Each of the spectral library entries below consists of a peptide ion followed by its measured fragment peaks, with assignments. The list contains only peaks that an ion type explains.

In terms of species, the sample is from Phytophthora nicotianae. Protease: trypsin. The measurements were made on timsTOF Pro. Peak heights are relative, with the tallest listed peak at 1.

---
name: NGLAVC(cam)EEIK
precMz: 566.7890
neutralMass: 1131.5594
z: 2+
peaks:
  - [257.164, 0.01, "a3"]
  - [285.157, 0.09, "b3"]
  - [339.172, 0.03, "b4-17"]
  - [356.194, 0.03, "b4"]
  - [419.125, 0.04, "int. C(cam)EE"]
  - [518.194, 0.01, "int. VC(cam)EE"]
  - [518.291, 0.03, "y4"]
  - [660.309, 0.01, "y5-18"]
  - [678.316, 0.41, "y5"]
  - [777.386, 0.46, "y6"]
  - [830.416, 0.01, "y7-18"]
  - [848.421, 1.00, "y7"]
  - [873.373, 0.02, "b8"]
  - [961.505, 0.13, "y8"]
  - [1018.531, 0.05, "y9"]
  - [1132.568, 0.07, "parent"]
Confidence in the match: firm

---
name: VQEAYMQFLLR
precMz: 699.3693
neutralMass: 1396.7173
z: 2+
peaks:
  - [357.172, 0.08, "b3"]
  - [401.285, 0.06, "y3"]
  - [428.214, 0.18, "b4"]
  - [548.362, 0.11, "y4"]
  - [676.419, 0.21, "y5"]
  - [690.864, 0.21, "parent-17^2+"]
  - [807.463, 0.27, "y6"]
  - [970.520, 0.49, "y7"]
  - [1041.562, 0.24, "y8"]
  - [1170.602, 0.39, "y9"]
  - [1280.648, 0.17, "y10-18"]
  - [1397.722, 1.00, "parent"]
Confidence in the match: firm